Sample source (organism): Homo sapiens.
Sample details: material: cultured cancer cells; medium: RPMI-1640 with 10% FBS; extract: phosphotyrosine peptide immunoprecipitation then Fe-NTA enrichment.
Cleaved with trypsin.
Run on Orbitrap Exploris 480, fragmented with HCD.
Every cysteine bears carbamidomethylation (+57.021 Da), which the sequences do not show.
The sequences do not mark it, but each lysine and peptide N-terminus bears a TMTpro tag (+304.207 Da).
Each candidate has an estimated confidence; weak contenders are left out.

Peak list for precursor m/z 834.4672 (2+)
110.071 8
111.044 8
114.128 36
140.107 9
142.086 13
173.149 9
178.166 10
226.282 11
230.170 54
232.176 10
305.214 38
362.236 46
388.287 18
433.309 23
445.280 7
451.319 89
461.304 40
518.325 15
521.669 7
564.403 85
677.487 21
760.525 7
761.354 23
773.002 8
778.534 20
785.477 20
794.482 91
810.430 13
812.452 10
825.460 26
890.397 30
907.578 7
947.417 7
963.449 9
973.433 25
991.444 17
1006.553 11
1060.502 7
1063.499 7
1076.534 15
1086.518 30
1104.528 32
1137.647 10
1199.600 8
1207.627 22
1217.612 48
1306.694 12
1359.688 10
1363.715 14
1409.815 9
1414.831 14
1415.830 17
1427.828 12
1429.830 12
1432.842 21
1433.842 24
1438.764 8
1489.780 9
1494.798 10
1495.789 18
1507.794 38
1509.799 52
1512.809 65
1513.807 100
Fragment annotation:
- 451.319: y1
- 564.403: y2
- 677.487: y3
- 778.534: y4
- 907.578: y5
- 1207.627: y7
- 1306.694: y8
- 362.236: b1
- 461.304: b2
- 518.325: b3
- 761.354: b4
- 890.397: b5
- 991.444: b6
- 1104.528: b7
- 1217.612: b8
- 760.525: y4-H2O
- 973.433: b6-H2O
- 1086.518: b7-H2O
- 1199.600: b8-H2O
- 433.309: a2
- 963.449: a6
- 1076.534: a7
- 785.477: prec-H3PO4++
- 825.460: prec-H2O++
- 305.214: tag ion
ID: GVGY(+79.97)ETILK
Reliability: 99%
Other candidates: -
Mods: phosphorylation on Y4
Chemical formula: C61[13C]14H125N12[15N]4O23P
Theoretical neutral mass: 1666.9192 Da
Precursor error: +0.4 ppm
Explained intensity: 47%
Protein match: G-protein coupled receptor family C group 5 member C (GPRC5C, Q9NQ84)
Measured neutral mass: 1666.920 Da
Residues the ladder does not order: none